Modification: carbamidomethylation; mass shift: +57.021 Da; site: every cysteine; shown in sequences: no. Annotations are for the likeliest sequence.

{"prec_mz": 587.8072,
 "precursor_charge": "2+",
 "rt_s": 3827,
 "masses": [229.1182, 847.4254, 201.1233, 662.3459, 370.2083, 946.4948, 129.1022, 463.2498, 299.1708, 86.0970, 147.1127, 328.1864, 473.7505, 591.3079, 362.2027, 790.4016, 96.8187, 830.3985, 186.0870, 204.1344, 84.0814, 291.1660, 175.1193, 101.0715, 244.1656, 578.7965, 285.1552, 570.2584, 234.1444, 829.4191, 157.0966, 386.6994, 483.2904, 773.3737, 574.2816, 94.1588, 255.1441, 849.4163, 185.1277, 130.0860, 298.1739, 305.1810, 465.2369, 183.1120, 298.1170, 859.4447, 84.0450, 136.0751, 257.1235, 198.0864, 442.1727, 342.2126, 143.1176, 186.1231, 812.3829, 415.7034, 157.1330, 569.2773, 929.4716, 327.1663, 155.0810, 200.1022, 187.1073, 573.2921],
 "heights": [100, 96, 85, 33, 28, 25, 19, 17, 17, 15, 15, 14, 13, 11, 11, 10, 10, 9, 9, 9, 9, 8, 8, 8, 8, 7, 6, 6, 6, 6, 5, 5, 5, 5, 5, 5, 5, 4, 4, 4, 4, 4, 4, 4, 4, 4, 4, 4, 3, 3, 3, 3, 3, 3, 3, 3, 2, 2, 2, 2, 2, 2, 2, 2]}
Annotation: 147.1127 y1 +K, 204.1344 y2 +G, 305.1810 y3 +T, 362.2027 y4 +G, 463.2498 y5 +T, 591.3079 y6 +Q, 662.3459 y7 +A, 790.4016 y8 +Q, 847.4254 y9 +G, 946.4948 y10 +V, 473.7505 y10^2, 229.1182 b2 +DL, 328.1864 b3 +V, 129.1022 y1-18, 130.0860 y1-17, 186.1231 y2-18, 187.1073 y2-17, 574.2816 y6-17, 773.3737 y8-17, 386.6994 y8-18^2, 829.4191 y9-18, 830.3985 y9-17, 415.7034 y9-17^2, 929.4716 y10-17, 465.2369 y10-17^2, 201.1233 a2, 578.7965 parent-18^2, 157.0966 int(VG), 186.0870 int(GQ), 200.1022 int(QA), 257.1235 int(GQA), 285.1552 int(VGQ), 84.0450 immonium Q-17, 84.0814 immonium K-17, 86.0970 immonium L/I, 101.0715 immonium Q
Candidates, best first: {"DLVGQAQTGTGK": "high, 99%"}
Mods: none; Molecular formula: C48H83N15O19; Error: +0.7 ppm; Matched intensity: 79%; Bonds covered: 10 of 11; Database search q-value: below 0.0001

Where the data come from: Recorded for this sample: organism: Synechococcus; treatment: uninfected. Proteolysis: trypsin. Recorded with HCD fragmentation (instrument: Q Exactive).